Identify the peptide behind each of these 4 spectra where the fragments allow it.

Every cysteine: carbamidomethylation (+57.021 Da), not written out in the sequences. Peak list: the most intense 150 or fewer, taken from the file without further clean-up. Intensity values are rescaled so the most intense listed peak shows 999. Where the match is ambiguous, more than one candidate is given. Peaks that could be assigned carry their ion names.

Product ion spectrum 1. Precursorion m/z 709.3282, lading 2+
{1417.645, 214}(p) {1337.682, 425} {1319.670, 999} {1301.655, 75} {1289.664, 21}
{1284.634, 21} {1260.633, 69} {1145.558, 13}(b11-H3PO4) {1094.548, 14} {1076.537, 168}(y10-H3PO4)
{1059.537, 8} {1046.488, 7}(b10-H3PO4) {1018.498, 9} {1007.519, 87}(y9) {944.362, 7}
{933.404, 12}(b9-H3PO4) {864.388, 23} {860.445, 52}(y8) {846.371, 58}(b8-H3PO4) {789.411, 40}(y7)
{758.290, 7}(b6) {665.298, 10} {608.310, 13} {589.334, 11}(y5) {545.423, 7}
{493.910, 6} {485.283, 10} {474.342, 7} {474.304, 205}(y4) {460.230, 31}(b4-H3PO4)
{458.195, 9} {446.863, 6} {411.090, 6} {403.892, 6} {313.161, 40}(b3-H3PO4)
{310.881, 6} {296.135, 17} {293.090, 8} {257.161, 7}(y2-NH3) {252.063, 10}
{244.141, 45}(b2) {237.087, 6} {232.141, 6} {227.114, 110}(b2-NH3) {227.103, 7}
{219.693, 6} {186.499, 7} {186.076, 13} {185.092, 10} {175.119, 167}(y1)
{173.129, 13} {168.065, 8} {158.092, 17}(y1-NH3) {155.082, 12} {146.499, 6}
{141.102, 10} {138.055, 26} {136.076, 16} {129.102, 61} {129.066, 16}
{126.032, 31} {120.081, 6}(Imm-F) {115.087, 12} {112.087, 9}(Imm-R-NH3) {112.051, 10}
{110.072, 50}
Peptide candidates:
- SRS[+79.9663]FAEADSIVR (95%)
Elemental formula: C56H93N18O23P; Theoretical neutral mass: 1416.6399 Da; Matched intensity: 38%; From protein: FERM domain-containing protein (A0A913X6X0); Protein's organism: Exaiptasia diaphana

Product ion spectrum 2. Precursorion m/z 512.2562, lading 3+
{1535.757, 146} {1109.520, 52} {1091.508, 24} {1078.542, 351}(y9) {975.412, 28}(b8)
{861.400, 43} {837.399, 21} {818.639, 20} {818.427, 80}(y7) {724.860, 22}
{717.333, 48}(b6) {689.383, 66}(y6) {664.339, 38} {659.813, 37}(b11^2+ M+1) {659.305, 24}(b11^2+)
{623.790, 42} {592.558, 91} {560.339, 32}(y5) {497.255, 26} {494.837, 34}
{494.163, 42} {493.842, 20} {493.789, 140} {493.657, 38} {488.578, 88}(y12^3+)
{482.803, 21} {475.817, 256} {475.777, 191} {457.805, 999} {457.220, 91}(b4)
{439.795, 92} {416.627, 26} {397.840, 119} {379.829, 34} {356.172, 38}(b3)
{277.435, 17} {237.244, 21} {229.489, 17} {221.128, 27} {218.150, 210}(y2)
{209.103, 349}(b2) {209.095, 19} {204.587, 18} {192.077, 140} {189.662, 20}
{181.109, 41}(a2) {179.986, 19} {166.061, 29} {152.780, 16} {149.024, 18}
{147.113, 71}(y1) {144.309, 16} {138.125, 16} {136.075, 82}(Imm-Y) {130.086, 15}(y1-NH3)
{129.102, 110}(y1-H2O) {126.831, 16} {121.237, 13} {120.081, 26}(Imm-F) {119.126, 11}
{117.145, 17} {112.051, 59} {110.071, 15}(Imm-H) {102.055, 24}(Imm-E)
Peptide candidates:
- AHFTPYEEVKDAK (99%)
Elemental formula: C70H103N17O22; Theoretical neutral mass: 1533.7464 Da; Matched intensity: 38%; From protein: MD-2-related lipid-recognition domain-containing protein (A0A913X082); Protein's organism: Exaiptasia diaphana

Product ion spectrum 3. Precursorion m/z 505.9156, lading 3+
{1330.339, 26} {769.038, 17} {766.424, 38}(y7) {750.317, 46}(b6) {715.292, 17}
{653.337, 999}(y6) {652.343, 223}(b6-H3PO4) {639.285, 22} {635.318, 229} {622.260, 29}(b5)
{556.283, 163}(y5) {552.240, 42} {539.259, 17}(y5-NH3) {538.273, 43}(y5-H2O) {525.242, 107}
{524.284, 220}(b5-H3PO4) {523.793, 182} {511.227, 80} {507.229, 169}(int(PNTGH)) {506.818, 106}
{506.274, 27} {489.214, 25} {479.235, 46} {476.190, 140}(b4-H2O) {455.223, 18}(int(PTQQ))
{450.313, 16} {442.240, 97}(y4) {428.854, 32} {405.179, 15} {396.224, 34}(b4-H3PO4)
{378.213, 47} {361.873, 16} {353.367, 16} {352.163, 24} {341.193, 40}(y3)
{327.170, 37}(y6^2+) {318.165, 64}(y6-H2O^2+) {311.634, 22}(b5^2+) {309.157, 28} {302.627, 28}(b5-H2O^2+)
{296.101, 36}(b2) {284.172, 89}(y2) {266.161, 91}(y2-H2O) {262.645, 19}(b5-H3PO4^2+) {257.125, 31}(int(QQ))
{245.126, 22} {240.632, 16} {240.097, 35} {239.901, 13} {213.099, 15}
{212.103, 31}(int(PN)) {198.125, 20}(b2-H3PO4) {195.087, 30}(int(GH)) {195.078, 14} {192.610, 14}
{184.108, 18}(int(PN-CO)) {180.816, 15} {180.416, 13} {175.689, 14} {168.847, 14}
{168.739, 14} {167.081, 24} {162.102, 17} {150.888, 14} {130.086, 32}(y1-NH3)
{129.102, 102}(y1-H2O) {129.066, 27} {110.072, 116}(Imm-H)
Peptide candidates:
- KS[+79.9663]PTQQLPNTGHK (99%)
Elemental formula: C61H103N20O23P; Theoretical neutral mass: 1514.7243 Da; Matched intensity: 68%; From protein: SCD domain-containing protein (A0A913YTU2); Protein's organism: Exaiptasia diaphana

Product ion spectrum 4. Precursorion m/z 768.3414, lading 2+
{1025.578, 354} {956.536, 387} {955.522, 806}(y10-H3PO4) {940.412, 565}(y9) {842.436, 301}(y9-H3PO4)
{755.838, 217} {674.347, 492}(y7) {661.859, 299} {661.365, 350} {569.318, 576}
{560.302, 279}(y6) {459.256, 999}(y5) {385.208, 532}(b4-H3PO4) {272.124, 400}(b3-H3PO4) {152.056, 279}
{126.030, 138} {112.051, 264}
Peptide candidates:
- T[+79.9663]TSILS[+79.9663]VNTPGASK (35%)
- TT[+79.9663]SILS[+79.9663]VNTPGASK (30%)
- TTS[+79.9663]ILS[+79.9663]VNTPGASK (25%)

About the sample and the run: The biological material was derived from Exaiptasia diaphana. The proteins were cleaved with trypsin. Fragment m/z values are singly charged equivalents where a charge could be assigned, and as recorded otherwise.